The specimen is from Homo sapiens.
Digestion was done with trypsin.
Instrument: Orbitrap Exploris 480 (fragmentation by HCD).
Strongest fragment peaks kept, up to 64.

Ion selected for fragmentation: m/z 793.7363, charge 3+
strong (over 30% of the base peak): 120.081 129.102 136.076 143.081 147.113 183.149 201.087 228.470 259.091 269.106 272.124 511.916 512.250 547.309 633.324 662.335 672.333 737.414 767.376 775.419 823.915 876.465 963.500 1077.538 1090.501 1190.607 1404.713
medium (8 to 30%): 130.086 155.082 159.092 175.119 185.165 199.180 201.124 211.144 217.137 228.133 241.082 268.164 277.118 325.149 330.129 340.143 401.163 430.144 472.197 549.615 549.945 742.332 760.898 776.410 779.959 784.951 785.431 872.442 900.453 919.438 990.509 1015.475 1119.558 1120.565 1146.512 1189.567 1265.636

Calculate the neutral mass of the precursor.
That works out to 2378.187 Da: (m/z − 1.00728) × 3.

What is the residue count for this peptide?
It has 22 residues.

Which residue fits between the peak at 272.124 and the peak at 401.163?
Peak-to-peak difference 129.039; matches glutamate (E), residue mass 129.043.

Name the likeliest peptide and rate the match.
AAEEAFEVKDVLNSTLDSEALK
Probability: 99%

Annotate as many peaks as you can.
ion	m/z
F immonium	120.081
y1-H2O	129.102
y1-NH3	130.086
b2	143.081
y1	147.113
b3	272.124
int. AEE	330.129
b4	401.163
b5	472.197
y5	547.309
y6	662.335
y7	775.419
y16-NH3^2	872.442
y8	876.465
y9	963.500
y10	1077.538
b10	1090.501
b11	1189.567
y11	1190.607
y13	1404.713